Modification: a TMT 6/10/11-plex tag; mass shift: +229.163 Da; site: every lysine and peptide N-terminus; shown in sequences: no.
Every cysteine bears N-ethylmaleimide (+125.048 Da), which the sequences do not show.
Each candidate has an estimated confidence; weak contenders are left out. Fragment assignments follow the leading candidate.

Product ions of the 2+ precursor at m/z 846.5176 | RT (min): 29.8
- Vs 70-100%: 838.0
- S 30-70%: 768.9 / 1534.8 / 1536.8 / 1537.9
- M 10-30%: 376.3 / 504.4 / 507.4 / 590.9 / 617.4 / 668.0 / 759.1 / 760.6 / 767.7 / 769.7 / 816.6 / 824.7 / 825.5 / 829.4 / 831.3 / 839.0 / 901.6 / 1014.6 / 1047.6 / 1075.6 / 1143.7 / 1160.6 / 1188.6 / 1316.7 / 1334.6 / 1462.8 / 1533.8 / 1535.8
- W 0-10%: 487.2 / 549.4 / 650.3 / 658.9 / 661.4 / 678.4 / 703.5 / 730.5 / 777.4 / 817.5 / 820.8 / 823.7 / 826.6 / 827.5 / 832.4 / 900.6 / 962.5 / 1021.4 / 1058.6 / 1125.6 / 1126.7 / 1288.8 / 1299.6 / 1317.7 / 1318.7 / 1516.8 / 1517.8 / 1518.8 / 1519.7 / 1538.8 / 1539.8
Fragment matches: y1+ 376.3 | y2+ 504.4 | y3+ 617.4 | y4+ 730.5 | y6+ 901.6 | y7+ 1014.6 | y8+ 1143.7 | b2+ 549.4 | b3+ 678.4 | b6+ 962.5 | b7+ 1075.6 | b8+ 1188.6 | b9+ 1316.7 | b9++ 658.9 | y2-NH3+ 487.2 | y8-H2O+ 1125.6 | b3-NH3+ 661.4 | b7-NH3+ 1058.6 | a3+ 650.3 | a7+ 1047.6 | a9+ 1288.8 | b9+ M+1 1317.7
Top hit: YRELGNIIQK - very high
Mods: only the fixed ones; Molecular formula: C71[13C]8H132N18[15N]2O20; Calculated monoisotopic mass: 1691.0136 Da; Bond coverage: 7 of 9; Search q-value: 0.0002; Observed mass: 1691.021 Da; Residues the ladder does not order: Y1-R2, G5-N6

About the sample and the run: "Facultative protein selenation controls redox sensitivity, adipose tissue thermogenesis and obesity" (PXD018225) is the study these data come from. The sample comes from Mus musculus. Enzyme used for proteolysis: trypsin. The measurements used LTQ Orbitrap Velos as the mass spectrometer and CID for fragmentation. Fragment m/z values are accurate only to about 0.5.